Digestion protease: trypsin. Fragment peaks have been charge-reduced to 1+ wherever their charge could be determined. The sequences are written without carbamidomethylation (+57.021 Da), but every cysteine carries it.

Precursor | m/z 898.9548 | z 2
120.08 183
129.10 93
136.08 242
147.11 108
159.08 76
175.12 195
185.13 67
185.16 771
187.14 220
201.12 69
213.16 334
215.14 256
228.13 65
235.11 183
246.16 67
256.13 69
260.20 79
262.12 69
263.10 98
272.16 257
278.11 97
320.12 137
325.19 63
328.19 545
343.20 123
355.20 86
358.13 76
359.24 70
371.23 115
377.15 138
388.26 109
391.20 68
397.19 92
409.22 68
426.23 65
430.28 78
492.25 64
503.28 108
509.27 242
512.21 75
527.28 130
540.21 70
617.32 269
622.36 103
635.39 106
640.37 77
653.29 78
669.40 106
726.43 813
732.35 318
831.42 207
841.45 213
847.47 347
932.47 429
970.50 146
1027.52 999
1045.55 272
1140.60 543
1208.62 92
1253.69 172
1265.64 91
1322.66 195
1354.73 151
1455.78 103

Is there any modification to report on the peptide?
Nope.

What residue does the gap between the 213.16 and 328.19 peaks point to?
With a residue mass of 115.03, aspartate (D) matches the gap of 115.03.

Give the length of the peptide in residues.
Number of residues: 16.

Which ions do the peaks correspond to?
147.11 -> y1, 260.20 -> y2, 388.26 -> y3, 503.28 -> y4, 617.32 -> y5, 732.35 -> y6, 831.42 -> y7, 932.47 -> y8, 1045.55 -> y9, 1208.62 -> y10, 1265.64 -> y11, 1322.66 -> y12, 213.16 -> b2, 328.19 -> b3, 129.10 -> y1-H2O, 371.23 -> y3-NH3, 185.16 -> a2, 262.12 -> int(FGG), 278.11 -> int(GGY), 320.12 -> int(DFG), 358.13 -> int(NDQ), 377.15 -> int(DFGG), 391.20 -> int(GGYL), 120.08 -> Imm-F, 136.08 -> Imm-Y

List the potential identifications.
{"LVDFGGYLTVDNDQLK": "confident, 99%"}